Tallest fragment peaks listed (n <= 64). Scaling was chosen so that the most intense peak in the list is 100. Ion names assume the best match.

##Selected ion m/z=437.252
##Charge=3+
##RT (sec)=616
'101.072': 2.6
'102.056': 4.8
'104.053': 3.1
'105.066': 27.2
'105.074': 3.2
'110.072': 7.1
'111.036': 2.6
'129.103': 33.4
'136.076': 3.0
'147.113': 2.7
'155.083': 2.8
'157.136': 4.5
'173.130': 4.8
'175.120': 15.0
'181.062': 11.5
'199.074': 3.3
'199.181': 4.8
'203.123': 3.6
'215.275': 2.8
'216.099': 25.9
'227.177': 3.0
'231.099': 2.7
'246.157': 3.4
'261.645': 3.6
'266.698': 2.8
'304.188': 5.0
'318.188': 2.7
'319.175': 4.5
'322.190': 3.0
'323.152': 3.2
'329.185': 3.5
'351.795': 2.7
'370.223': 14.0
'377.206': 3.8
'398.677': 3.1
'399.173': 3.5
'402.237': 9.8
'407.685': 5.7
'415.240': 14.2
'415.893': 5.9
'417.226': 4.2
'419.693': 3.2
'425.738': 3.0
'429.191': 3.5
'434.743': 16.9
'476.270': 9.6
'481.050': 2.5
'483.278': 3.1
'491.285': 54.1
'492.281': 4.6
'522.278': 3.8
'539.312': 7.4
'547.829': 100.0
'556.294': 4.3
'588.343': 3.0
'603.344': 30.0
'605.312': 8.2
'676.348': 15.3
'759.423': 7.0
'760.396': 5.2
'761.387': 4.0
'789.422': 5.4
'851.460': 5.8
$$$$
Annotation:
y1 +R: 175.120
y6(2+): 370.223
y7(2+) +E: 434.743
y8(2+) +L: 491.285
y9(2+) +L: 547.829
b2 +SQ: 216.099
b3 +L: 329.185
y7-17: 851.460
y7-18(2+): 425.738
y9-17(2+): 539.312
y10-17(2+): 603.344
b2-17: 199.074
int. LL-28: 199.181
int. LL: 227.177
int. ET: 231.099
immonium Q: 101.072
immonium E: 102.056
immonium H: 110.072
Peptide call: SQLLETAHRVR
Reliability: 99%
Chemical formula: C55H96N20O17 | Monoisotopic mass: 1308.7262 Da | Explained intensity: 53% | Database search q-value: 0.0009 | Species: Acididesulfobacillus acetoxydans | Neutral mass: 1308.734 Da

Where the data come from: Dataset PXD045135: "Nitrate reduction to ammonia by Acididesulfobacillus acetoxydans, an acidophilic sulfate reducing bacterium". organism=Acididesulfobacillus acetoxydans. Sample details: strain: DSM 29876; material: cells; medium: anoxic basal medium with glycerol and yeast extract; time: mid-exponential phase; treatment: sulfate as electron acceptor (20 mM sulfate). Enzymatic digestion was performed using trypsin. Instrument: Orbitrap Exploris 480 (fragmentation by HCD).